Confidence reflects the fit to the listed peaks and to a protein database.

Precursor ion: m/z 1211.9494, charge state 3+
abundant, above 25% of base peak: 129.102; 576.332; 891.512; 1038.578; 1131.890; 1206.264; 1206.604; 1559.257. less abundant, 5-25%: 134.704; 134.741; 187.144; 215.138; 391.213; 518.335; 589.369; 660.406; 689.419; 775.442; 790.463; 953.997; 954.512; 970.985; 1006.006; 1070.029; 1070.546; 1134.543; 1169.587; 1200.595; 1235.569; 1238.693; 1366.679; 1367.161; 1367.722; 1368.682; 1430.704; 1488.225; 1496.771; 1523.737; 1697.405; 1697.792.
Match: KIYIAADKSNFNESLSNNQEESIFTTLGKICR [good]
Chemical formula: C158H253N43O53S | Theoretical neutral mass: 3632.8145 Da | Precursor error: +3.3 ppm | Bond coverage: 14 of 31 | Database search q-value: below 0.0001 | Source protein: DUF7088 domain-containing protein (Amuc_0005, B2UL63) | Protein's organism: Akkermansia muciniphila | Observed mass: 3632.826 Da
Ion assignments: y3 (391.213); y5 (576.332); y6 (689.419); y7 (790.463); y8 (891.512); y9 (1038.578); y11 (1238.693); y12 (1367.722); y13 (1496.771); y19^2 (1070.546); b4 (518.335); b5 (589.369); b6 (660.406); b7 (775.442); prec-17^3 (1206.264); prec-17^3 M+1 (1206.604)

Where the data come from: Sample organism: Akkermansia muciniphila ATCC BAA-835. Recorded for this sample: strain: MucT (ATCC BAA-835); material: cells; medium: basal medium; treatment: vehicle control; time: 21 h. Protease for the digest: trypsin. Instrument: Orbitrap Exploris 480 (fragmentation by HCD).